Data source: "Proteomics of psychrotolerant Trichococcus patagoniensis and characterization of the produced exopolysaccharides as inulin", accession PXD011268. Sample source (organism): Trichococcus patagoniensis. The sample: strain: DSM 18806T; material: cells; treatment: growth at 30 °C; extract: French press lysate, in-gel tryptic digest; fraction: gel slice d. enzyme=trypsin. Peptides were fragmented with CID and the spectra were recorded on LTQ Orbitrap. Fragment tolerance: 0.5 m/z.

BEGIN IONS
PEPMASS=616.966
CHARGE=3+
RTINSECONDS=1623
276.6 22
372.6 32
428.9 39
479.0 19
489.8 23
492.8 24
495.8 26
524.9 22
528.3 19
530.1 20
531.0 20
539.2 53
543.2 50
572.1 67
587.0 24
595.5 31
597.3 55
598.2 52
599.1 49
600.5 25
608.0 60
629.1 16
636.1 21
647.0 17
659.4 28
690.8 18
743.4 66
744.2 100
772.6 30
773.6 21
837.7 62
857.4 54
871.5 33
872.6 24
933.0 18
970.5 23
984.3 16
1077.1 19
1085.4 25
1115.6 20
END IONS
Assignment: DQGQTVTM[+15.9949]AEIEQNIR
Conf.: fairly high
Calculated monoisotopic mass: 1847.8683 Da
Intensity explained: 15%
Measured neutral mass: 1847.876 Da
Order not fixed by the main ion series: D1-E10, E12-I15
Assignments:
- b10^2, 539.2
- b11-H2O^2, 587.0
- y5, 659.4
- y6, 772.6
- b15^2, 837.7